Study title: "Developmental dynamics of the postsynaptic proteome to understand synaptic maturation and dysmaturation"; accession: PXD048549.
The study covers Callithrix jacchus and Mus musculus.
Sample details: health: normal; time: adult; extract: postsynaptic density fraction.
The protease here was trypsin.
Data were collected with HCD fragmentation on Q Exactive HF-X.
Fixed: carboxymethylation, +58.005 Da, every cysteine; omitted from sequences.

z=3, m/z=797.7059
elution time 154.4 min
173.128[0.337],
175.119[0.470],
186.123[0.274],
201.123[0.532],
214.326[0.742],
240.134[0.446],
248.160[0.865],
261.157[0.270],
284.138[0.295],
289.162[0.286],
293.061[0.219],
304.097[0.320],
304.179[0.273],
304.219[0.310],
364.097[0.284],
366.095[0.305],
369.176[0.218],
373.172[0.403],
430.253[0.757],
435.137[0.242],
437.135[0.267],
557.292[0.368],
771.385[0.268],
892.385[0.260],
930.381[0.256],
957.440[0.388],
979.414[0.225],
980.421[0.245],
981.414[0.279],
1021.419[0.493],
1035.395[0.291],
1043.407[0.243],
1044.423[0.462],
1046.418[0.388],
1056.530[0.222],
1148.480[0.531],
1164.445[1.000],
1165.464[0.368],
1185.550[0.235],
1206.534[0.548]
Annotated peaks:
mz,ion
248.16,y2 +TK
892.39,y7
1021.42,y8 +E
1206.53,y10 +GK
373.17,b3 +KED
557.29,b5 +IA
771.39,b7 +VN[Deamidated]
957.44,b9 +GE
1056.53,b10 +V
1185.55,b11 +E
240.13,b2-18
Peptide call: KEDIAVN[Deamidated]GEVEGKEEEEQETK (strong, 90%)
Chemical formula: C98H159N25O44
Precursor error: -0.6 ppm
Backbone bonds with an ion: 9 of 20
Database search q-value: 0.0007
From protein: Neurofilament medium polypeptide (NEFM, A0A8I3WVA2)
Residues: 803-823
Species: Callithrix jacchus
Order not fixed by the main ion series: K1-D3, I4-A5, V6-N7, G8-E9, G12-K13, E15-E19, T20-K21